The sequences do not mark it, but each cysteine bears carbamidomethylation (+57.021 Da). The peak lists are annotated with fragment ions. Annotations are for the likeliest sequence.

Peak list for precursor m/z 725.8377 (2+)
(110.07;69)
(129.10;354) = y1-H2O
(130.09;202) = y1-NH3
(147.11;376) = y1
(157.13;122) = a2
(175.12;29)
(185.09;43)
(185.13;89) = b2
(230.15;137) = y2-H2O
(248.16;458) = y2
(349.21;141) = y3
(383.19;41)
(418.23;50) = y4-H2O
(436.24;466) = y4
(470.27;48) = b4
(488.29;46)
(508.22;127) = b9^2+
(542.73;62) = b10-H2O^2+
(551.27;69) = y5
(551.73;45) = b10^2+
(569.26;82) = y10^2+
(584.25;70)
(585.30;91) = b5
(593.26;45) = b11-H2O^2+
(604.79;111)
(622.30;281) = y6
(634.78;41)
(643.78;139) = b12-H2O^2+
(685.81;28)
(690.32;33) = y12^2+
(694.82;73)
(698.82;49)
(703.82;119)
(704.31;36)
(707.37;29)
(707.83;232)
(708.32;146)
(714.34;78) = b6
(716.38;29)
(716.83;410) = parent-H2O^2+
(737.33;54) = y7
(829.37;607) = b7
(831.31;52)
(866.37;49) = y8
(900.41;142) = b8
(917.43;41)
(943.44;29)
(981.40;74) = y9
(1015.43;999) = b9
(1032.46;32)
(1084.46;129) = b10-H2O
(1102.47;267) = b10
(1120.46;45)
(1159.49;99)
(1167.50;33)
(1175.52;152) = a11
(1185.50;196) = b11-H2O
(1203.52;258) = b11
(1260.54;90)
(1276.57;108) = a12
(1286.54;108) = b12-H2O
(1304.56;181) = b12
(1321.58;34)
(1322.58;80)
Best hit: ALERDEDADSTTK
How sure: 99%
PTMs: none
Molecular formula: C57H95N17O27
Calculated monoisotopic mass: 1449.6583 Da
Bond coverage: 12 of 12
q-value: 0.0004

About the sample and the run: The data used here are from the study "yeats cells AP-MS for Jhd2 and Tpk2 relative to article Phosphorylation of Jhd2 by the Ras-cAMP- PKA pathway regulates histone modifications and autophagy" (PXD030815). Sample source (organism): Saccharomyces cerevisiae. Yeast grown in YPD to OD600 1.0; bead-beater lysis; anti-FLAG or IgG bead pull-down of tagged bait; on-bead reduction, alkylation, trypsin digestion; C18 desalting; nanoLC (PepMap C18, 70 min gradient) on Q Exactive HF, DDA; Proteome Discoverer search with phosphosites. The sample: material: affinity-purified protein complexes from cell lysate; medium: YPD rich medium; time: grown to OD600 1.0; extract: anti-FLAG or IgG bead affinity purification, on-bead trypsin digest. Digest: trypsin. Mass spectrometer Q Exactive HF, fragmentation HCD.